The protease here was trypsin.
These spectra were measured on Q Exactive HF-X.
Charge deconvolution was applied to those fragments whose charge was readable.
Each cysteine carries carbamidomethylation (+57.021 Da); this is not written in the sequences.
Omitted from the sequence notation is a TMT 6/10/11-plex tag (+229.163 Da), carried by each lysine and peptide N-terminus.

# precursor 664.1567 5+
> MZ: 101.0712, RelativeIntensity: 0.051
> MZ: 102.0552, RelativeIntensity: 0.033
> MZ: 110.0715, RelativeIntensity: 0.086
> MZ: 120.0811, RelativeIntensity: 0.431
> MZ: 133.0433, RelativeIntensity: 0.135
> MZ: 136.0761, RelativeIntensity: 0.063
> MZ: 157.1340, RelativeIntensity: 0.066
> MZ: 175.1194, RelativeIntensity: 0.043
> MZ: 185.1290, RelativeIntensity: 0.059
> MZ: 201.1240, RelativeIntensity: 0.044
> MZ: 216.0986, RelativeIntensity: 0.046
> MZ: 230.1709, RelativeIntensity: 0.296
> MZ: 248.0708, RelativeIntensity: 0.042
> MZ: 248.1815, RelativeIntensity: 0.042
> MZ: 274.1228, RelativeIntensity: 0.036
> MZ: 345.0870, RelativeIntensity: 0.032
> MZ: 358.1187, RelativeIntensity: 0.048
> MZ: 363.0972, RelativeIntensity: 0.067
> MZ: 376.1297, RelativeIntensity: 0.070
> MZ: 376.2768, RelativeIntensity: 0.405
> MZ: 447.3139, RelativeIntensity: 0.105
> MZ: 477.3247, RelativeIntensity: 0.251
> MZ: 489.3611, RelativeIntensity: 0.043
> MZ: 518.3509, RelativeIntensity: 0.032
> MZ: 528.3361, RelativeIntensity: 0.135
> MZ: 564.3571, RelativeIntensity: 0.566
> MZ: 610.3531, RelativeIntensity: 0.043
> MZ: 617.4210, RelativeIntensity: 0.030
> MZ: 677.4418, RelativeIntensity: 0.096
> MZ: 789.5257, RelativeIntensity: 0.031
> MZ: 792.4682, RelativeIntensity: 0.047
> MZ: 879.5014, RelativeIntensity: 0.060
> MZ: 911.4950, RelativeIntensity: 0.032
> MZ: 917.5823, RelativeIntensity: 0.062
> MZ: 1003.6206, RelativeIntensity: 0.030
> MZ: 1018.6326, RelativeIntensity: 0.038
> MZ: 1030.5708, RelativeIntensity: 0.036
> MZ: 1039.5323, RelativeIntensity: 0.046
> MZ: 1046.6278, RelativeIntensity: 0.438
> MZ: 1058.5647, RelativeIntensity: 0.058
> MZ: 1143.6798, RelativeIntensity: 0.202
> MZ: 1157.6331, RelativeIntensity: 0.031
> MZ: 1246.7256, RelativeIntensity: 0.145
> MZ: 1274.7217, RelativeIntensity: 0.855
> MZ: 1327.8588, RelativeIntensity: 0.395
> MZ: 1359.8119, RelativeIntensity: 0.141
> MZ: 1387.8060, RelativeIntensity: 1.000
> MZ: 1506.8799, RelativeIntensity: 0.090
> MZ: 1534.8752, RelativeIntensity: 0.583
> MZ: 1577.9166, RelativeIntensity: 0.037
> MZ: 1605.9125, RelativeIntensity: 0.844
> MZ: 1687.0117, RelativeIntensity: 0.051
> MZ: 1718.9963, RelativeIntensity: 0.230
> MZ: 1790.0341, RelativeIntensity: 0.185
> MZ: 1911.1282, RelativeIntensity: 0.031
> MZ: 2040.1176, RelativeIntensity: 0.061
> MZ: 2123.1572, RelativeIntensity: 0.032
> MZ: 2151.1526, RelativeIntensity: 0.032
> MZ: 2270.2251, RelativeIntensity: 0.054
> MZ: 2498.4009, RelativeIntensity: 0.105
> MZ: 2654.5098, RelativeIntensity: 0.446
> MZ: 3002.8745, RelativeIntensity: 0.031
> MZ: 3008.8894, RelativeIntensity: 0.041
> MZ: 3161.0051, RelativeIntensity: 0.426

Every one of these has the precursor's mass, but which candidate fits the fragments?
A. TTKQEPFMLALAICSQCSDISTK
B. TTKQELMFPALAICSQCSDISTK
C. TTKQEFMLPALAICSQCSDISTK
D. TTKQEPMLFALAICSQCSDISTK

Best fit: D
Matched b and y ions by option: 15 for A, 14 for B, 14 for C and 17 for D.

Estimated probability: 99%
Fragment matches:
m/z 101.0712: imm(Q)
m/z 102.0552: imm(E)
m/z 120.0811: imm(F)
m/z 133.0433: imm(C(cam))
m/z 157.1340: internal AL-CO
m/z 185.1290: internal AL
m/z 201.1240: internal IS
m/z 216.0986: internal SQ
m/z 230.1709: tag ion
m/z 248.0708: internal CS
m/z 274.1228: internal IC
m/z 345.0870: internal CSD-H2O
m/z 358.1187: internal CSQ-H2O
m/z 363.0972: internal CSD
m/z 376.1297: internal CSQ
m/z 376.2768: y1
m/z 477.3247: y2
m/z 564.3571: y3
m/z 677.4418: y4
m/z 789.5257: b3
m/z 792.4682: y5
m/z 879.5014: y6
m/z 917.5823: b4
m/z 1018.6326: a5
m/z 1039.5323: y7
m/z 1046.6278: b5
m/z 1143.6798: b6
m/z 1246.7256: a7
m/z 1274.7217: b7
m/z 1359.8119: a8
m/z 1387.8060: b8
m/z 1506.8799: a9
m/z 1534.8752: b9
m/z 1577.9166: a10
m/z 1605.9125: b10
m/z 1718.9963: b11
m/z 1790.0341: b12